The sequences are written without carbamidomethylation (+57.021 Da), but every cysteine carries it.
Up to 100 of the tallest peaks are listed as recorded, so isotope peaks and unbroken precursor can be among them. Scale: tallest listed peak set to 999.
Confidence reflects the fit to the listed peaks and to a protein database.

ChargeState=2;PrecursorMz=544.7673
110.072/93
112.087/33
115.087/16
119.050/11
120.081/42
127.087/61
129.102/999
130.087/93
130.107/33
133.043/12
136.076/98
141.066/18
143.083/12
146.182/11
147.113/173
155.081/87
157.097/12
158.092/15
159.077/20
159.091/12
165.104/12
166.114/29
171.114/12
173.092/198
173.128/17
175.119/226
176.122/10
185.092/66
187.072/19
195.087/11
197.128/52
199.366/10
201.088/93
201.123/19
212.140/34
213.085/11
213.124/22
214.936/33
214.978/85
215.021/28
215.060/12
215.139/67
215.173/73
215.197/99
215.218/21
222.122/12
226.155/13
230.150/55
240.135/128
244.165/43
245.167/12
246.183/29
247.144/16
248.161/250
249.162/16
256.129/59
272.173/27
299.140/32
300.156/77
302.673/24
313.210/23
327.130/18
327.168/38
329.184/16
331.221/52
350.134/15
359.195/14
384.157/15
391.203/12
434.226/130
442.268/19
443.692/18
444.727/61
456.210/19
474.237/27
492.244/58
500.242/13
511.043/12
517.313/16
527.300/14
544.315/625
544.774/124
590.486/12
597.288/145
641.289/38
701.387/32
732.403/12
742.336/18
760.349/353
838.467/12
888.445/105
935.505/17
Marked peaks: y(1) +K (147.11) | y(2) +T (248.16) | y(4) +GE (434.23) | y(5) +Y (597.29) | y(6) +Y (760.35) | y(7) +K (888.45) | y(7)^2 (444.73) | b(2) +AE (201.09) | b(3) +K (329.18) | b(4) +Y (492.24) | y(1)-H2O (129.10) | y(1)-NH3 (130.09) | y(2)-H2O (230.15) | y(3)-H2O (359.20) | y(6)-H2O (742.34) | y(8)-H2O^2 (500.24) | b(4)-H2O (474.24) | a(2) (173.09) | int(YGE) (350.13) | int(YYG) (384.16) | Y immonium (136.08) | y(1)-H2O M+1 (130.11) | y(2) M+1 (249.16)
Call: AEKYYGETK
Probability: 0.99
Molecular formula: C49H73N11O17
Error: +1.3 ppm
Bond coverage: 6 of 8
Source protein: Oxygen-evolving enhancer protein 3, chloroplastic (BRADI_1g25430v3, A0A2K2DL07)
Protein positions: 251-259
Species: Brachypodium distachyon
Cleavage: one end was not made by the enzyme
Order not shown by the fragments: A1-E2, G6-E7

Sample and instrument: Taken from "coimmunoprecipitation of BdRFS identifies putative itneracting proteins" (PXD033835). In terms of species, the sample is from Brachypodium distachyon. Recorded for this sample: material: leaf; health: healthy; extract: co-immunoprecipitation eluate, in-gel trypsin digest. Enzyme used for proteolysis: trypsin. What were the spectra measured on? Q Exactive HF. Processing: isotope clusters collapsed and converted to charge 1; other peaks left as measured.